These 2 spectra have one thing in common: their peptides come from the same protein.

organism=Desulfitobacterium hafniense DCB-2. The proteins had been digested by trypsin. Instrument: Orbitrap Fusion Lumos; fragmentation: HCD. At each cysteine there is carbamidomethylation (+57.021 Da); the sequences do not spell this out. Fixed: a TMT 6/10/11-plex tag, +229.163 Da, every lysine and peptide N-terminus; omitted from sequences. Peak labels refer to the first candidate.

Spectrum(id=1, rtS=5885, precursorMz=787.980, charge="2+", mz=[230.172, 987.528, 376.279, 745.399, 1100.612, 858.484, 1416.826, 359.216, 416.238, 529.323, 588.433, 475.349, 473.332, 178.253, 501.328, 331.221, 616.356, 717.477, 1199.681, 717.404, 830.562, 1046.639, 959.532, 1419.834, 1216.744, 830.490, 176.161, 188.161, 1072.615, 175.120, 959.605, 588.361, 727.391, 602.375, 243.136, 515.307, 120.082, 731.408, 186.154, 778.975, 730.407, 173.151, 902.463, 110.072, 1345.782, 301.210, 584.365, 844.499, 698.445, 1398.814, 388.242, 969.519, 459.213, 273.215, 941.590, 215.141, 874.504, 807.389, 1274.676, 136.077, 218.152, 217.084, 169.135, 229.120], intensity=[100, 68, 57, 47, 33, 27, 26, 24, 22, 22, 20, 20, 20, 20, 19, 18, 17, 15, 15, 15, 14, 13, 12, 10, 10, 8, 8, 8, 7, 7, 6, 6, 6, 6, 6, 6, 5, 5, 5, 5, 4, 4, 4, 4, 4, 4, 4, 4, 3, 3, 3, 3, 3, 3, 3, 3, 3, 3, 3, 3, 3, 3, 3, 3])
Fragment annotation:
376.279,y1 +K
475.349,y2 +V
588.433,y3 +L
717.477,y4 +E
830.562,y5 +L
959.605,y6 +E
1046.639,y7 +S
1216.744,y9 +GL
359.216,b1 +E
416.238,b2 +G
529.323,b3 +L
616.356,b4 +S
745.399,b5 +E
858.484,b6 +L
987.528,b7 +E
1100.612,b8 +L
1199.681,b9 +V
941.590,y6-H2O
515.307,y7-NH3++
727.391,b5-H2O
969.519,b7-H2O
331.221,a1
388.242,a2
501.328,a3
588.361,a4
717.404,a5
830.490,a6
959.532,a7
1072.615,a8
778.975,precursor-H2O++
215.141,internal EL-CO
217.084,internal SE
243.136,internal EL
459.213,internal SELE
230.172,whole tag
Suggested sequence: EGLSELELVK (99%)

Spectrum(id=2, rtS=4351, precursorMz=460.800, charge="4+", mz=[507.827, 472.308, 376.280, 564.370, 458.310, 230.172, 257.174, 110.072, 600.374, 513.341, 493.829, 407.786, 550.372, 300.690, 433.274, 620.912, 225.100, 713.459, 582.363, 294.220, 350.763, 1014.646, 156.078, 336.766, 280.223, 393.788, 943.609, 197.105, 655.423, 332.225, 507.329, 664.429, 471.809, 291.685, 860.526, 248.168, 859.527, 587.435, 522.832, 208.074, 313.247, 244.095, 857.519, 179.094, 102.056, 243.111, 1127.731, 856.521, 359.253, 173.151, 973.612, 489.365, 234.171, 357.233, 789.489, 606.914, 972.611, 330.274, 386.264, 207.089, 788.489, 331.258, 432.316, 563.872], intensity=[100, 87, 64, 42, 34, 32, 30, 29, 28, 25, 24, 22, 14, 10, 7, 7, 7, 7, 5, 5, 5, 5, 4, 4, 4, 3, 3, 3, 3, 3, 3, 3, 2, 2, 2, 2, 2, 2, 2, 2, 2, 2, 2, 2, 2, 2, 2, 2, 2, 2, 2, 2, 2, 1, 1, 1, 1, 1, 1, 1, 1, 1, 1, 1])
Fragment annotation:
376.280,y1 +K
513.341,y2 +H
257.174,y2++
600.374,y3 +S
300.690,y3++
713.459,y4 +L
357.233,y4++
587.435,b1 +K
294.220,b1++
350.763,b2++ +I
407.786,b3++ +N
943.609,b4 +E
472.308,b4++
1014.646,b5 +A
507.827,b5++
1127.731,b6 +L
564.370,b6++
620.912,b7++ +L
664.429,b8++ +S
359.253,y1-NH3
582.363,y3-H2O
291.685,y3-H2O++
655.423,b8-H2O++
197.105,internal SH-CO
207.089,internal SH-H2O
225.100,internal SH
244.095,internal NE
102.056,immonium E
110.072,immonium H
230.172,whole tag
Suggested sequence: KINEALLSHK (99%)

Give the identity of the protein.
Probable glycine dehydrogenase (decarboxylating) subunit 1 (gcvPA, B8FT31).

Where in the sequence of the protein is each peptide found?
EGLSELELVK (44-53), KINEALLSHK (395-404).

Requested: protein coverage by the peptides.
4% of the protein: 20 of 446 residues.